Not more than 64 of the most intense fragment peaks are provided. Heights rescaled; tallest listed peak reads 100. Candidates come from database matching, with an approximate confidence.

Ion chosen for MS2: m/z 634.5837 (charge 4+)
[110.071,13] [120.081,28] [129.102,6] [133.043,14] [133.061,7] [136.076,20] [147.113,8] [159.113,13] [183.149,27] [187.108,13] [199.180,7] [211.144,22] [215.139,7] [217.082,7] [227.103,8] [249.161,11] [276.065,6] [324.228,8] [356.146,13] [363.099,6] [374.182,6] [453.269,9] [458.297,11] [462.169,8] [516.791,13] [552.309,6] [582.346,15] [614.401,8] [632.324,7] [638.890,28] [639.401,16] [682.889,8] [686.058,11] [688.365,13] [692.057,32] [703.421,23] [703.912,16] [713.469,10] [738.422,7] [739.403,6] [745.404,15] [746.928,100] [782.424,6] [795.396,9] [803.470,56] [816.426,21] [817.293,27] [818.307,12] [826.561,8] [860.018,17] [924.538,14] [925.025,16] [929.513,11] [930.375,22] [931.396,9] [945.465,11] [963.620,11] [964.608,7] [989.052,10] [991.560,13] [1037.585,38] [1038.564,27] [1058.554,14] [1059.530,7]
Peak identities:
m/z 147.113: y1 +K
m/z 458.297: y4 +PLT
m/z 614.401: y5 +R
m/z 713.469: y6 +V
m/z 826.561: y7 +I
m/z 963.620: y8 +H
m/z 582.346: y10^2 +AE
m/z 638.890: y11^2 +L
m/z 703.421: y12^2 +E
m/z 746.928: y13^2 +S
m/z 803.470: y14^2 +L
m/z 860.018: y15^2 +I
m/z 924.538: y16^2 +E
m/z 989.052: y17^2 +E
m/z 1037.585: y18^2 +P
m/z 692.057: y18^3
m/z 745.404: y19^3 +C(+57.02)
m/z 187.108: b2 +VS
m/z 462.169: b4 +DC(+57.02)
m/z 817.293: b7 +PEE
m/z 930.375: b8 +I
m/z 129.102: y1-18
m/z 738.422: y13-17^2
m/z 159.113: a2
m/z 183.149: int. PL-28
m/z 211.144: int. PL
m/z 215.139: int. LT
m/z 217.082: int. SE
m/z 227.103: int. PE
m/z 276.065: int. DC(+57.02)
m/z 356.146: int. PEE
m/z 363.099: int. SDC(+57.02)
m/z 110.071: immonium H
m/z 133.043: immonium C(cam)
Peptide: VSDC(+57.02)PEEILSELAEHIVRPLTK
Probability: 99%
Molecular formula: C110H183N29O37S; Calculated monoisotopic mass: 2534.3050 Da; Backbone bonds with an ion: 17 of 21; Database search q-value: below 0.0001; Precursor neutral mass: 2534.306 Da

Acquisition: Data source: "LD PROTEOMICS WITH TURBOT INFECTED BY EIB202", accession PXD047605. The sample comes from Scophthalmus maximus. Conditions of this sample: material: liver lipid droplets; time: 48 hours post-injection; treatment: PBS injection (control). Proteins were digested with trypsin. The spectra come from Q Exactive HF, and fragmentation was by HCD.